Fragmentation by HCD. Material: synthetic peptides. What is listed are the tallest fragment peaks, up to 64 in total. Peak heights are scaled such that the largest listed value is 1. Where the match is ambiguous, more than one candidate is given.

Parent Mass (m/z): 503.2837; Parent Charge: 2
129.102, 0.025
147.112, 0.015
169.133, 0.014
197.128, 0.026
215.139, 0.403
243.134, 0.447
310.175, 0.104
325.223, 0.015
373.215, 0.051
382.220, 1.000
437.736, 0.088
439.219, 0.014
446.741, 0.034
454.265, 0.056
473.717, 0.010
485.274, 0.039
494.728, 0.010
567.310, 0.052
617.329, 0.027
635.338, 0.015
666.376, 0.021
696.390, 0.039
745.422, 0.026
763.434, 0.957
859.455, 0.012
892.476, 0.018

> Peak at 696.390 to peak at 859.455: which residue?
The difference is 163.065, which corresponds to tyrosine (Y), residue mass 163.063.

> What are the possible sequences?
LEPVKEYK (almost certain, 99%)

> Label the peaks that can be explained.
129.102 y1-H2O, 147.112 y1, 169.133 int. PV-CO, 197.128 int. PV, 215.139 a2, 243.134 b2, 310.175 y2, 325.223 int. PVK, 373.215 y6-H2O^2+, 382.220 y6^2+, 437.736 y7-H2O^2+, 439.219 y3, 446.741 y7^2+, 454.265 int. EPVK, 567.310 y4, 617.329 int. PVKEY, 666.376 y5, 696.390 b6, 745.422 y6-H2O, 763.434 y6, 859.455 b7, 892.476 y7

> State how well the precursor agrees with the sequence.
The deviation from the calculated m/z of 503.2844 is -1.4 ppm.

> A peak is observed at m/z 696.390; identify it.
The peak at m/z 696.390 is assigned to b6, which represents the first 6 residues (LEPVKE), charge 1+.

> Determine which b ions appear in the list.
b2, b6 and b7.

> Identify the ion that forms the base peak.
Peak at m/z 382.220, assigned y6^2+: the last 6 residues (PVKEYK), charge 2+.